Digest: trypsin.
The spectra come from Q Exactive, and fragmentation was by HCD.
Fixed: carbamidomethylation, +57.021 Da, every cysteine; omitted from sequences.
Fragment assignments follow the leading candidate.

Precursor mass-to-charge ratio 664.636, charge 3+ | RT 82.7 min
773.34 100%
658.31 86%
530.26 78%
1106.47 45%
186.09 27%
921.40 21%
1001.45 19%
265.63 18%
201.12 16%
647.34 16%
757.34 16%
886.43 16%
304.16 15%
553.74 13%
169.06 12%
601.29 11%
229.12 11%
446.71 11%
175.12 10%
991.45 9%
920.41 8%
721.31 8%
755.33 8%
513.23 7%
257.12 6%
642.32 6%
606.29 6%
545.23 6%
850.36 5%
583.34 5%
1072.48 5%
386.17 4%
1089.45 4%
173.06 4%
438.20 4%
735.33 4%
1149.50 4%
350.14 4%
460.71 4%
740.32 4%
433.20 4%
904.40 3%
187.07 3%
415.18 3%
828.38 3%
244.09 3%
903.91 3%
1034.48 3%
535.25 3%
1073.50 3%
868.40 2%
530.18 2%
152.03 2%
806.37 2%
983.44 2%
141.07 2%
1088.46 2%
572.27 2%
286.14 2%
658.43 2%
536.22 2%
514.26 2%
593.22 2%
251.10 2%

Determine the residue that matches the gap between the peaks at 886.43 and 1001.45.
Spacing 115.02 -> aspartate (D), residue mass 115.03.

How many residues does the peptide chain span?
A total of 18 residues.

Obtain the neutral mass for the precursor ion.
A neutral mass of 1990.886 Da follows from (m/z − 1.00728) × 3.

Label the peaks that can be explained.
- b2-NH3, 169.06
- int. DG, 173.06
- y1, 175.12
- b2, 186.09
- int. AD, 187.07
- int. DI-CO, 201.12
- int. DI, 229.12
- int. QD, 244.09
- b3, 257.12
- y4++, 265.63
- int. IDG, 286.14
- y2, 304.16
- int. DYA, 350.14
- b4, 386.17
- int. ADID, 415.18
- y3, 433.20
- b8++, 460.71
- y4-NH3, 513.23
- b5, 514.26
- y4, 530.26
- int. KQDY, 535.25
- b10-NH3++, 545.23
- b10++, 553.74
- y5, 601.29
- b6, 642.32
- y6, 658.31
- b7-NH3, 740.32
- y7-H2O, 755.33
- b7, 757.34
- y7, 773.34
- y8, 886.43
- y16++, 903.91
- b8, 920.41
- y9-H2O, 983.44
- b9, 991.45
- y9, 1001.45
- y10, 1072.48
- b10-H2O, 1088.46
- b10-NH3, 1089.45
- b10, 1106.47

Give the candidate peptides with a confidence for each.
GQAEKQDYADIDGAPEER
How sure: 99%
Close rivals: n/a

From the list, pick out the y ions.
y1, y2, y3, y4, y5, y6, y7, y8, y9, y10 and y16.

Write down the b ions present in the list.
b2, b3, b4, b5, b6, b7, b8, b9 and b10.